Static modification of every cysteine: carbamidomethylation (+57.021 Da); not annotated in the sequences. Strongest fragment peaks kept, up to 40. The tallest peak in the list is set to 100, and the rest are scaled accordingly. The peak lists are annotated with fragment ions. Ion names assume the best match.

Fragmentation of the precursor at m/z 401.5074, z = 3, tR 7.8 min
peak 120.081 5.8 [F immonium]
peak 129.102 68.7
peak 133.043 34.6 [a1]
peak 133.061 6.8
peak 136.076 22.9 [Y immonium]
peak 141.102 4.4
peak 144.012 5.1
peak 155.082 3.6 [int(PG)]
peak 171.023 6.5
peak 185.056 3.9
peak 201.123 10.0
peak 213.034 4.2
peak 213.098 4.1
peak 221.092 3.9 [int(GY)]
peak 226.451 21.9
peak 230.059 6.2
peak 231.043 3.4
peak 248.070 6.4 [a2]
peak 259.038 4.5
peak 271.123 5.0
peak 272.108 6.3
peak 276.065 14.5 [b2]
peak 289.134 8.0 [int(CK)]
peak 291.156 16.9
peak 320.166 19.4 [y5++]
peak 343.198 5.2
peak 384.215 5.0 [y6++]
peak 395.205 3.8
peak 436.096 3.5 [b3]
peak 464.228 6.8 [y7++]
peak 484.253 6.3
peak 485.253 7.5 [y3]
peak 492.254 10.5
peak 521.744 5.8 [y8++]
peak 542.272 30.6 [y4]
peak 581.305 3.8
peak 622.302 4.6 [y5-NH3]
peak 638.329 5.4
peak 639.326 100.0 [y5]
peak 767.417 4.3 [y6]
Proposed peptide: CDCKPGYRF (confidence 0.99)
Modifications: only the fixed ones | Monoisotopic mass: 1201.5008 Da | Backbone bonds with an ion: 6 of 8 | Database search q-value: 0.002

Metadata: The analysed material came from Homo sapiens. Sample conditions: material: decellularized placental extracellular matrix. The proteins were cleaved with trypsin. Acquired on Orbitrap Exploris 480.